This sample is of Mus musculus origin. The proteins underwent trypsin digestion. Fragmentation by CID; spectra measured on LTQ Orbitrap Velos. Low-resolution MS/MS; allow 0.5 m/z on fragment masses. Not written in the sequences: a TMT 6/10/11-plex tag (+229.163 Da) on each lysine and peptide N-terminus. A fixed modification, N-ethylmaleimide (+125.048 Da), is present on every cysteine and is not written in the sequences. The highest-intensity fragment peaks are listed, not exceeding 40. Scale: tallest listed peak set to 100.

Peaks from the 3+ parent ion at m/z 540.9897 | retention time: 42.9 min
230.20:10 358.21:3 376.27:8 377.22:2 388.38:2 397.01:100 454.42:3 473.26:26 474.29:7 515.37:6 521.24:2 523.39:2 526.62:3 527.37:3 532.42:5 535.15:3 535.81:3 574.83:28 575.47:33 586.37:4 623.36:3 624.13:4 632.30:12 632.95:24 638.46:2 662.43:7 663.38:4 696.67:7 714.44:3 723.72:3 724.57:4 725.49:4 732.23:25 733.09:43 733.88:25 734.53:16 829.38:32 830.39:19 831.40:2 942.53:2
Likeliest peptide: QDLQDLFRK
Estimated confidence: 0.99
Chemical formula: C67[13C]8H123N17[15N]2O20 | Calculated monoisotopic mass: 1619.9401 Da | Error: +4.4 ppm | Protein: Carnitine O-palmitoyltransferase 1, muscle isoform (Cpt1b, Q924X2) | Location: 627-635 | Protein's organism: Mus musculus | Neutral mass: 1619.947 Da | Order not fixed by the main ion series: none
Assigned peaks: 358.21 -> b1, 376.27 -> y1, 377.22 -> y1 isotope, 397.01 -> y4++, 454.42 -> y5++, 473.26 -> b2, 474.29 -> b2 isotope, 515.37 -> y2-NH3, 532.42 -> y2, 574.83 -> y7++, 586.37 -> b3, 632.30 -> y8++, 662.43 -> y3-NH3, 663.38 -> y3-NH3 isotope, 714.44 -> b4, 829.38 -> b5, 830.39 -> b5 isotope, 942.53 -> b6